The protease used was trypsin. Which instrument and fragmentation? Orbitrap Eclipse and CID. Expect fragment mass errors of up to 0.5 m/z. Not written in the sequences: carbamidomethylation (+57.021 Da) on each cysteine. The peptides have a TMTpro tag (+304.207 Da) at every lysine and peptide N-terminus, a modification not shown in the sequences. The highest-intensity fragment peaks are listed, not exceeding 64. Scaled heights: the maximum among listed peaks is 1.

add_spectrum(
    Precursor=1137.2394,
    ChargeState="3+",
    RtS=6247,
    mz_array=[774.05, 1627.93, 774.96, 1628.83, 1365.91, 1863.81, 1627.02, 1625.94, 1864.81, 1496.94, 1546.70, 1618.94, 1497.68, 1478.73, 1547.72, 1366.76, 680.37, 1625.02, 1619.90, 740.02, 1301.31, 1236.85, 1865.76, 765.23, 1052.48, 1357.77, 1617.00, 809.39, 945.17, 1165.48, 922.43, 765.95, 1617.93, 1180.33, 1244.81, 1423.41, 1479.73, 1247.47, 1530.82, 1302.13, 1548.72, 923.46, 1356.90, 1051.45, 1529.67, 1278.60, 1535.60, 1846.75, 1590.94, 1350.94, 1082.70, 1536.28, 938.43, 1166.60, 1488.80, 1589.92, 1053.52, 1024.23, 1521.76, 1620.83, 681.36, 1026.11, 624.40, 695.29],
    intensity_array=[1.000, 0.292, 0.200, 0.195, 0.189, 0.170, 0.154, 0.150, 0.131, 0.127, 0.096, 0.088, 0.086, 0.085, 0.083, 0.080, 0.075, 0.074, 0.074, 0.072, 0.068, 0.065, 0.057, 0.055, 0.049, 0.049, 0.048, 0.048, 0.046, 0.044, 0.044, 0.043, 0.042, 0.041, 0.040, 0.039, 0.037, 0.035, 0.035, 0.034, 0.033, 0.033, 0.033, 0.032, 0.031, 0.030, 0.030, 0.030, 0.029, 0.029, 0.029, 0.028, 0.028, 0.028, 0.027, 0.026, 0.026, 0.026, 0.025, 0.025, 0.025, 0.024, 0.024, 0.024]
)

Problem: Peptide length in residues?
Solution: 25 residues in total.

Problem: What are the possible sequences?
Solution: IFDEENILNELNDPLREEIVNFNCR
How sure: 0.99

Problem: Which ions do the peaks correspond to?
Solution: b3 680.37 | b3 13C 681.36 | y12++ 774.05 | y7 922.43 | b5 938.43 | y15++ 945.17 | y8 1051.45 | b6 1052.48 | b6 13C 1053.52 | b7 1165.48 | b7 13C 1166.60 | y20++ 1236.85 | b18++ 1244.81 | b8 1278.60 | b20++ 1350.94 | y22++ 1365.91 | y23++ 1423.41 | y24++ 1496.94 | b10 1521.76 | y12 1546.70 | y12 13C 1547.72 | b13 1863.81 | b13 13C 1864.81

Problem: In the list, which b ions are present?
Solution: b3, b5, b6, b7, b8, b10, b13, b18 and b20.

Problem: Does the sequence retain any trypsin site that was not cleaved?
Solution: Missed cleavage count: 1; located after R16.

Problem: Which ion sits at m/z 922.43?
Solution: m/z 922.43, ion y7, the last 7 residues (IVNFNCR), charge 1+.

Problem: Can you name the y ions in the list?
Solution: y7, y8, y12, y15, y20, y22, y23 and y24.